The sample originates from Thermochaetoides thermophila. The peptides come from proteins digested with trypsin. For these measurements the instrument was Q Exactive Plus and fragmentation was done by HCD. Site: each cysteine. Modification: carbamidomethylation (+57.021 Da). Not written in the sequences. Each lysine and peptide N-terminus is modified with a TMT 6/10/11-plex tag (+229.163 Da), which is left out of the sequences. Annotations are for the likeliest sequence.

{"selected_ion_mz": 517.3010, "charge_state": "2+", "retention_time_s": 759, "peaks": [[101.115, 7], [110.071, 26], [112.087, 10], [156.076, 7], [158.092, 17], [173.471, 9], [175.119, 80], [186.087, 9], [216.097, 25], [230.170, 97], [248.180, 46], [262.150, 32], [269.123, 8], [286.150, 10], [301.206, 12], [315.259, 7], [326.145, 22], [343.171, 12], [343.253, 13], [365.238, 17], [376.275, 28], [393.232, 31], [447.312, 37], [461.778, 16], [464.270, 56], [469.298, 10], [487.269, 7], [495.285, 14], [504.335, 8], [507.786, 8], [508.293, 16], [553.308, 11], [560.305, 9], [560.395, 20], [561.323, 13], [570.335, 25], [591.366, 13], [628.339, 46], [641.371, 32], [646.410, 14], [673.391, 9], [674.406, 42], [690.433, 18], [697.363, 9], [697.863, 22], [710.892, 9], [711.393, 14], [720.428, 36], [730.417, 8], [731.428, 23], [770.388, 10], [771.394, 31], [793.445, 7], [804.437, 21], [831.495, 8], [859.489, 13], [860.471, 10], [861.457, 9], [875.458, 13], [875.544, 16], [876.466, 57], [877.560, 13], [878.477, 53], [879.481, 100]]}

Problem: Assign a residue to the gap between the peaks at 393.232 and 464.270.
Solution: Taking the difference yields 71.038, in agreement with alanine (A), residue mass 71.037.

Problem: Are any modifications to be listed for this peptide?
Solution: The answer is no.

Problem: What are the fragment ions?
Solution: {"intact tag": 230.170, "y(1)": 175.119, "b(2)": 464.270, "b(4)": 674.406, "y(6)": 641.371, "b(1)": 393.232, "y(5)": 570.335, "b(5)": 731.428, "a(1)": 365.238, "y(1)-NH3": 158.092, "p-H2O^2": 508.293, "a(4)": 646.410, "b(6)": 859.489, "b(3)": 561.323, "y(3)-NH3": 343.171, "y(5)-NH3": 553.308, "imm. R-NH3": 112.087, "y(2)-NH3": 286.150, "a(6)": 831.495}

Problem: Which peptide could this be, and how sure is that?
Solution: YAPIGQR
Estimated probability: 0.99
Not ruled out: none found

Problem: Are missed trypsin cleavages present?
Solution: No.

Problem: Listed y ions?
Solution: y1, y5 and y6.